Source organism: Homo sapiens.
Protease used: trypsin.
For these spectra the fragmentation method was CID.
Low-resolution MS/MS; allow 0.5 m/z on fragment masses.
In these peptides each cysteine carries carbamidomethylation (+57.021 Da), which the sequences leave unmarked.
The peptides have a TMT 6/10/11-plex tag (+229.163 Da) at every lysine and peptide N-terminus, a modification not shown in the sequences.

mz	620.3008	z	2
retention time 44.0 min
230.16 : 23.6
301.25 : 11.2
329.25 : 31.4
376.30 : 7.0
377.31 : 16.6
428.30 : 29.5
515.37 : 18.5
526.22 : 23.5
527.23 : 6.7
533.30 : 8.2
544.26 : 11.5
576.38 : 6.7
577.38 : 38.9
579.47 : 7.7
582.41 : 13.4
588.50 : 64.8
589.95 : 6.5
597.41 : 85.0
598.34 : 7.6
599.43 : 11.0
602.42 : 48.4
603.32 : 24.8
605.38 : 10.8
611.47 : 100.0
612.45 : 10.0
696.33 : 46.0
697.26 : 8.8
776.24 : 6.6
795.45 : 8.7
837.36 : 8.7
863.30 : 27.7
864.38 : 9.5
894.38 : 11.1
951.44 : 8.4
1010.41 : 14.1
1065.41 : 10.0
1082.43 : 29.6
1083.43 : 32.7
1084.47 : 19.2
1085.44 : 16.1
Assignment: FSS[+27.9949]SGGGGGGGR (prob. 55%) / FSSS[+27.9949]GGGGGGGR (prob. 15%) / FS[+27.9949]SSGGGGGGGR (prob. 10%)
Measured neutral mass: 1238.587 Da
Ion assignments, taking the likeliest candidate:
230.16 : 23.6 "?"
301.25 : 11.2 "?"
329.25 : 31.4 "?"
376.30 : 7.0 "?"
377.31 : 16.6 "b1"
428.30 : 29.5 "?"
515.37 : 18.5 "?"
526.22 : 23.5 "?"
527.23 : 6.7 "?"
533.30 : 8.2 "?"
544.26 : 11.5 "?"
576.38 : 6.7 "?"
577.38 : 38.9 "?"
579.47 : 7.7 "b3"
582.41 : 13.4 "?"
588.50 : 64.8 "?"
589.95 : 6.5 "?"
597.41 : 85.0 "?"
598.34 : 7.6 "?"
599.43 : 11.0 "?"
602.42 : 48.4 "?"
603.32 : 24.8 "?"
605.38 : 10.8 "?"
611.47 : 100.0 "prec-H2O++"
612.45 : 10.0 "?"
696.33 : 46.0 "?"
697.26 : 8.8 "?"
776.24 : 6.6 "y10"
795.45 : 8.7 "?"
837.36 : 8.7 "b7"
863.30 : 27.7 "y11"
864.38 : 9.5 "y11 iso1"
894.38 : 11.1 "b8"
951.44 : 8.4 "b9"
1010.41 : 14.1 "?"
1065.41 : 10.0 "b11"
1082.43 : 29.6 "?"
1083.43 : 32.7 "?"
1084.47 : 19.2 "?"
1085.44 : 16.1 "?"